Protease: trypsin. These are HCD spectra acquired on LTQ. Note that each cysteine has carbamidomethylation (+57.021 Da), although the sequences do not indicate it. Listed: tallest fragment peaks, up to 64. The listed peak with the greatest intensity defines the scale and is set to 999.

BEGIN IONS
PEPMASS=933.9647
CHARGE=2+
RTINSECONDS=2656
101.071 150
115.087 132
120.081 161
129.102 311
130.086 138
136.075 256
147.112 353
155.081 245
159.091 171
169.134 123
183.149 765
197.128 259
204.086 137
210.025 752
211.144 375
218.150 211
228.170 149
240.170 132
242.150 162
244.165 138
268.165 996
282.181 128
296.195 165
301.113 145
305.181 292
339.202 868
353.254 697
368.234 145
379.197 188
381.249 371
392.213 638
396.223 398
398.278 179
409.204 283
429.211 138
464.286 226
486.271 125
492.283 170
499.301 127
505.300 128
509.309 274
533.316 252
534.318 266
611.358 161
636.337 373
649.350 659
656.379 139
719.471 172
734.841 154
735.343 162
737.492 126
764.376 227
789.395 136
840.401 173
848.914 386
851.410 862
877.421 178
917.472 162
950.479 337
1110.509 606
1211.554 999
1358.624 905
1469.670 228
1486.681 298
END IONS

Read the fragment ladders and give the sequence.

The precursor at m/z 933.9647, charge 2+, has a neutral mass of 1865.915 Da.

y-ion ladder, read starting at the C-terminus, from H2O plus a proton (19.018):
y1 147.112: +128.094 = K
y2 218.150: +71.038 = A
y3 305.181: +87.031 = S
y4 392.213: +87.032 = S
y5 505.300: +113.087 = L/I
y7 649.350: +144.050 = a gap that could be G + S
y8 764.376: +115.026 = D
y9 851.410: +87.034 = S
y10 950.479: +99.069 = V
y11 1110.509: +160.030 = C(+57.02)
y12 1211.554: +101.045 = T
y13 1358.624: +147.070 = F
y14 1486.681: +128.057 = Q
Subtracting the last y ion from MH+: 380.24 = an unassigned stretch

b series, N-terminal residue first, counted from a proton (1.007):
b? 268.165: +267.158 = an unassigned stretch
b? 381.249: +113.084 = L/I
b? 509.309: +128.060 = Q
b? 656.379: +147.070 = F

These singly charged ions give only part of the sequence: <267.158>LQFTCVSD<144.050>LSSAK. L stands for leucine or isoleucine, which have the same mass.

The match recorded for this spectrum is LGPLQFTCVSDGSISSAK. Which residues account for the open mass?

The gap of 267.158 is LGP, calculated 267.158.
The gap of 144.050 is GS, calculated 144.053.
The peptide's calculated mass is 1865.919 Da.

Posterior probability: 99%
Explained peaks: 101.071 -> immonium Q; 120.081 -> immonium F; 129.102 -> y1-H2O; 130.086 -> y1-NH3; 147.112 -> y1; 155.081 -> int GP; 183.149 -> int PL-CO; 211.144 -> int PL; 218.150 -> y2; 240.170 -> a3; 242.150 -> int LQ; 268.165 -> b3; 305.181 -> y3; 339.202 -> int PLQ; 353.254 -> a4; 381.249 -> b4; 392.213 -> y4; 396.223 -> int GPLQ; 486.271 -> int PLQF; 492.283 -> b5-NH3; 505.300 -> y5; 509.309 -> b5; 649.350 -> y7; 656.379 -> b6; 734.841 -> y14-H2O++; 735.343 -> y14-H2O++ isotope; 764.376 -> y8; 840.401 -> y16-NH3++; 848.914 -> y16++; 851.410 -> y9; 877.421 -> y17++; 950.479 -> y10; 1110.509 -> y11; 1211.554 -> y12; 1358.624 -> y13; 1469.670 -> y14-NH3; 1486.681 -> y14